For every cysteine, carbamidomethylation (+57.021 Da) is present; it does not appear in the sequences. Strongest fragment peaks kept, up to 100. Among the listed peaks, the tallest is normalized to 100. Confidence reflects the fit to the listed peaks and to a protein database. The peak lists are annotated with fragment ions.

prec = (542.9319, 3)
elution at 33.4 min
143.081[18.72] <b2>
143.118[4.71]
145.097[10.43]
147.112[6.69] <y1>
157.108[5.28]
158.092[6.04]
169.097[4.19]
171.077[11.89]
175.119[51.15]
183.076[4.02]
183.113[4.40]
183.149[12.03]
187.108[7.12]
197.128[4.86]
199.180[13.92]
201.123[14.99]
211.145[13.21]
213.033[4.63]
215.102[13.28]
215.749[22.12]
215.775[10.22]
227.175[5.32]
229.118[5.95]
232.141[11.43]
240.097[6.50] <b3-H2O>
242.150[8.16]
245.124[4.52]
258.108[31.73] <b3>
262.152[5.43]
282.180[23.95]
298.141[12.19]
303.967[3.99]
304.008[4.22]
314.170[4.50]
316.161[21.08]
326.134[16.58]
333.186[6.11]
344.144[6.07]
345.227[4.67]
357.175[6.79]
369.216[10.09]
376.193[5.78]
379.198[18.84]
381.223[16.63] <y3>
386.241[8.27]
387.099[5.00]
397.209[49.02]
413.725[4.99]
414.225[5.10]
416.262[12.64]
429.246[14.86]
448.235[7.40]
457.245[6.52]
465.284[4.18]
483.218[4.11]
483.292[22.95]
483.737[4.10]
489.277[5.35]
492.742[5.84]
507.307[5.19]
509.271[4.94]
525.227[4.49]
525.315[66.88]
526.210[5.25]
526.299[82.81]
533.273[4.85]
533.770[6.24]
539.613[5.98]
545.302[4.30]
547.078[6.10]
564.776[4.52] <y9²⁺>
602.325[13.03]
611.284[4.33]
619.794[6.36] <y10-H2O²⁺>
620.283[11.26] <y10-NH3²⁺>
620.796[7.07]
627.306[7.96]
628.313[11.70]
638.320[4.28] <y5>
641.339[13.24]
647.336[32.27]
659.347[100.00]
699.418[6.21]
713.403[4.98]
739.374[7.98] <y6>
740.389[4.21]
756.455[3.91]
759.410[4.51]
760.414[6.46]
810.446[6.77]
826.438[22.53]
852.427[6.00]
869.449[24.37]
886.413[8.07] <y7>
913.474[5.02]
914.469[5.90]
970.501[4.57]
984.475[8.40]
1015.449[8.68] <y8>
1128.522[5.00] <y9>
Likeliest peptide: AADLQLEM[Oxidation]TQEPHK, probability 90%
Modifications: oxidation on M8; Elemental formula: C68H111N19O25S; Theoretical neutral mass: 1625.7719 Da; Precursor mass error: +1.2 ppm; Matched intensity: 11%; Backbone bonds with an ion: 9 of 13; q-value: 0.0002; Protein's organism: Bos taurus; Order taken from the database: L4-Q5, Q10-E11, P12-H13

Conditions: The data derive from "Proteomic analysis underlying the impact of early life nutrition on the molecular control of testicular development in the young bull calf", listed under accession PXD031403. Organism of origin: Bos taurus. Conditions of this sample: material: testes parenchyma. The peptides result from digestion with trypsin. The instrument in this experiment was Q Exactive; ions were fragmented by HCD.